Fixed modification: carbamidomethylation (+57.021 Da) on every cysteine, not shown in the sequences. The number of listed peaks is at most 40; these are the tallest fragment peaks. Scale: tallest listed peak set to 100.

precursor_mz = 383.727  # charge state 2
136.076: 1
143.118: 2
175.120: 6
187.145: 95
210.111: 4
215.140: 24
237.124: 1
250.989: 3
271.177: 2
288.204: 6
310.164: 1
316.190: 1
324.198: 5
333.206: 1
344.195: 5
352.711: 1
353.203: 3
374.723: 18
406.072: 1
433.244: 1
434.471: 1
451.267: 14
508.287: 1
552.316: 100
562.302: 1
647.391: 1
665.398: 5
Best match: TLTYIR
How sure: 0.98
PTMs: none | Elemental formula: C35H59N9O10 | Bond coverage: 5 of 5 | From protein: PRELI domain containing protein 3A (PRELID3A, Q96N28) | Species: Homo sapiens | Order not fixed by the main ion series: none
Identified fragments:
imm Y: 136.076
y1: 175.120
a2: 187.145
b2: 215.140
y2-NH3: 271.177
y2: 288.204
b3: 316.190
y5-H2O++: 324.198
y5++: 333.206
precursor-H2O++: 374.723
y3: 451.267
y4: 552.316
y5-H2O: 647.391
y5: 665.398

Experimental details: The sample originates from Homo sapiens. The proteins had been digested by trypsin. The fragments were produced by HCD.